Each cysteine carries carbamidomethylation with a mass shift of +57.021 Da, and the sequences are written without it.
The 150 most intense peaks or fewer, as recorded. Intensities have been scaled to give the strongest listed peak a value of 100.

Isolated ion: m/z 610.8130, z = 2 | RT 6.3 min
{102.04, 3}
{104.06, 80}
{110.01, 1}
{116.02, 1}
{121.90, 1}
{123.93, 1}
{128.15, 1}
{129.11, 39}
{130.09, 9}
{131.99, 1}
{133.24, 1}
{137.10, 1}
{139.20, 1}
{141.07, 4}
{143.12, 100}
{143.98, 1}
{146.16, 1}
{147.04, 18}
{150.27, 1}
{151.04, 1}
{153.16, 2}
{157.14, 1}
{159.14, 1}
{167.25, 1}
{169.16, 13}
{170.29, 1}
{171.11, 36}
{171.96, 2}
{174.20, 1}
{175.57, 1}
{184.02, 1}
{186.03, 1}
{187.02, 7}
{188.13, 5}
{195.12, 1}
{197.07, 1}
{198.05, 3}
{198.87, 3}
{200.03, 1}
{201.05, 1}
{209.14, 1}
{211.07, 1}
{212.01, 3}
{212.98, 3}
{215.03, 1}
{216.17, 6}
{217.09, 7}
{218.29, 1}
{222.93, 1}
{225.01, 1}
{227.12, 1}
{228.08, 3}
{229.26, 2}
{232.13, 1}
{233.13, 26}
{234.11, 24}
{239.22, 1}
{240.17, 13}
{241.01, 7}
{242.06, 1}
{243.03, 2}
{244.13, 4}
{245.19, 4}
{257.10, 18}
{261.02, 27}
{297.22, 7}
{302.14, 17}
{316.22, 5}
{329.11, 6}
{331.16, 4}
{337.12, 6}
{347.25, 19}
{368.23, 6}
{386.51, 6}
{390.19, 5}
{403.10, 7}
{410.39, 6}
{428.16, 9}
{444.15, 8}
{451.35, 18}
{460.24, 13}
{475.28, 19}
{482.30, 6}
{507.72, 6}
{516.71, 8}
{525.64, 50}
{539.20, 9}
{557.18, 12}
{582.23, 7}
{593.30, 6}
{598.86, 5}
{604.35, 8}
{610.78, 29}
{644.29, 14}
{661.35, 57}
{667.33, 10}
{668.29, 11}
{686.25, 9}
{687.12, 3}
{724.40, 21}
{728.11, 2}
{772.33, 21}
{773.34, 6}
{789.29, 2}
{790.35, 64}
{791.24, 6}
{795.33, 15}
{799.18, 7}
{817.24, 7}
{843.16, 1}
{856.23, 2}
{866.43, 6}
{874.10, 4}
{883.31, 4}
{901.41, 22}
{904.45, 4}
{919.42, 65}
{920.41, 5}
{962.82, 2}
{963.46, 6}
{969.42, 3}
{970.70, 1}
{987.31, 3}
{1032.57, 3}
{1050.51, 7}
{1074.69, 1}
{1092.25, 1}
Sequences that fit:
* GLMEEGEKLSK, 99%
Modifications: none
Formula: C51H89N13O19S
Precursor error: -0.3 ppm
Cleavages seen: 10 of 10
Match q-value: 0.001
Observed mass: 1219.611 Da
Order taken from the database: none
Annotated peaks:
- Imm-M, 104.06
- y1-H2O+, 129.11
- a2+, 143.12
- y1+, 147.04
- b2+, 171.11
- y2-H2O+, 216.17
- y2-NH3+, 217.09
- y2+, 234.11
- b3+, 302.14
- y3-H2O+, 329.11
- y6++, 331.16
- y3+, 347.25
- a4+, 403.10
- y8-H2O++, 451.35
- y8++, 460.24
- y4+, 475.28
- y9-H2O++, 516.71
- y9++, 525.64
- y10++, 582.23
- y5+, 604.35
- y6-NH3+, 644.29
- y6+, 661.35
- y7-H2O+, 772.33
- y7+, 790.35
- y7+ iso1, 791.24
- y8-H2O+, 901.41
- y8+, 919.42
- y8+ iso1, 920.41
- b9-H2O+, 969.42
- y9+, 1050.51

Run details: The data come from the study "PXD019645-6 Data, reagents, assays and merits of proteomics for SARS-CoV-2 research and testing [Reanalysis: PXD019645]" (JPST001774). The data also support Vero E6 genome annotation and spectral libraries for DIA and PRM assays of viral proteins. The proteins underwent trypsin digestion. What were the spectra measured on? Orbitrap Fusion Lumos. Fragments were measured at unit resolution, so match them within 0.5 m/z.